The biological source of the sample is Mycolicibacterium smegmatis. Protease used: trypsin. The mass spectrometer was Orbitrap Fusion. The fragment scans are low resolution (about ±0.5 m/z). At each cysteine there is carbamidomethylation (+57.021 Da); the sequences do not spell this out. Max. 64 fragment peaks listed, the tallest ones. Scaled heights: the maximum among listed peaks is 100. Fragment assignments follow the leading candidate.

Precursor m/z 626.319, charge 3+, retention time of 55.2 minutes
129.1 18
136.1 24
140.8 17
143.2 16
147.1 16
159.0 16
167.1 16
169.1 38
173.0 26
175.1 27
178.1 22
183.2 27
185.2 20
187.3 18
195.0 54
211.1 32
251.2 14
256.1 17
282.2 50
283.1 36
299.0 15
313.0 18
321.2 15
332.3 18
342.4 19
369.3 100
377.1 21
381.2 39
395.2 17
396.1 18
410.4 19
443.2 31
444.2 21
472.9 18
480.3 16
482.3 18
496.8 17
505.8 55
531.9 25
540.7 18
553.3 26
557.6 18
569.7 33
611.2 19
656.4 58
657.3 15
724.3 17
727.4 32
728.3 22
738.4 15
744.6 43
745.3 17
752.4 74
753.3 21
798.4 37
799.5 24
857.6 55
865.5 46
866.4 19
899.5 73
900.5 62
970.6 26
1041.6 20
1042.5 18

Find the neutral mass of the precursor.
1875.935 Da [(m/z − 1.00728) × 3].

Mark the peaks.
Imm-W 159.0 | a2 167.1 | y1 175.1 | y3++ 185.2 | b2 195.0 | b6++ 313.0 | y3 369.3 | b3 381.2 | b4 482.3 | b5 553.3 | y6 656.4 | y6 iso1 657.3 | a7 724.3 | y7 727.4 | b7 752.4 | b7 iso1 753.3 | y8 798.4 | y8 iso1 799.5 | b8 865.5 | b8 iso1 866.4 | y9 899.5

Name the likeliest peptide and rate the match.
{"GHWTAAQLLTAATADGHR": "high"}

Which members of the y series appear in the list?
y1, y3, y6, y7, y8 and y9.

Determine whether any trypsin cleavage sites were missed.
It has none.